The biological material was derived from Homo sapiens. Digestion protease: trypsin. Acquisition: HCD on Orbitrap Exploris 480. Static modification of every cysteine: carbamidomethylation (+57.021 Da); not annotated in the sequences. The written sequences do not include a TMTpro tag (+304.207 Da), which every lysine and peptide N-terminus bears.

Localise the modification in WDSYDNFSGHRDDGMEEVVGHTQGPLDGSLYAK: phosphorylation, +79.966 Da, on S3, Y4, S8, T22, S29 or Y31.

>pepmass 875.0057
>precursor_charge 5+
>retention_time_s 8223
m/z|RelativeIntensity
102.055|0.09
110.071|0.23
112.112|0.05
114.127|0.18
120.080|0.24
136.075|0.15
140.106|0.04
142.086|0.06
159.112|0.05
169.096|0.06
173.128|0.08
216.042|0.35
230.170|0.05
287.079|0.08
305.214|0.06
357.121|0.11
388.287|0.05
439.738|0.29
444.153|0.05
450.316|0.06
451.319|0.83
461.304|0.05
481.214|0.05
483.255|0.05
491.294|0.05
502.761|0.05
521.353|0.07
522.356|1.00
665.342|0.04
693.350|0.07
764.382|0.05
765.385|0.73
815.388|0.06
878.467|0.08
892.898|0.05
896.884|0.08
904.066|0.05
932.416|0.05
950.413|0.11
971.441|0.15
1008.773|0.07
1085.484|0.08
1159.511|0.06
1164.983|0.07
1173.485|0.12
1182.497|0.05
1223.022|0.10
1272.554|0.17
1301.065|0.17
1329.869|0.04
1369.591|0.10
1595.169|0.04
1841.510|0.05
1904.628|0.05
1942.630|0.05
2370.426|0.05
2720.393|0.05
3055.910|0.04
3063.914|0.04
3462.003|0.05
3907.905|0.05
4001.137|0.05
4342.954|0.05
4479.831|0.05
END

y4^2 at 439.738, y3 at 765.385 and y4 at 878.467: consistent with Y31, not with S29. y4^2 at 439.738, y3 at 765.385 and y4 at 878.467 will fit Y31 but will not fit T22. A modification at Y31 accounts for y4^2 at 439.738, y3 at 765.385 and b20^2 at 1301.065, whereas one at S8 does not. site: Y31 | peptide: WDSYDNFSGHRDDGMEEVVGHTQGPLDGSLY(+79.97)AK.

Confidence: 0.99
Fragment ions:
- 522.356: y2
- 451.319: y1
- 765.385: y3
- 216.042: immonium Y(ph)
- 439.738: y4^2
- 120.080: immonium F
- 110.071: immonium H
- 1301.065: b20^2
- 1272.554: b19^2
- 971.441: b5
- 136.075: immonium Y
- 1173.485: b17^2
- 950.413: b13^2
- 357.121: LY(+79.97) internal
- 1223.022: b18^2
- 1369.591: b21^2
- 102.055: immonium E
- 1085.484: b6
- 878.467: y4
- 1008.773: b24^3
- 693.350: b3
- 305.214: tag ion
- 502.761: y6-18^2
- 444.153: SLY(+79.97) internal
- 892.898: b12^2
- 483.255: y5^2
- 491.294: b1
- 665.342: y9-18^2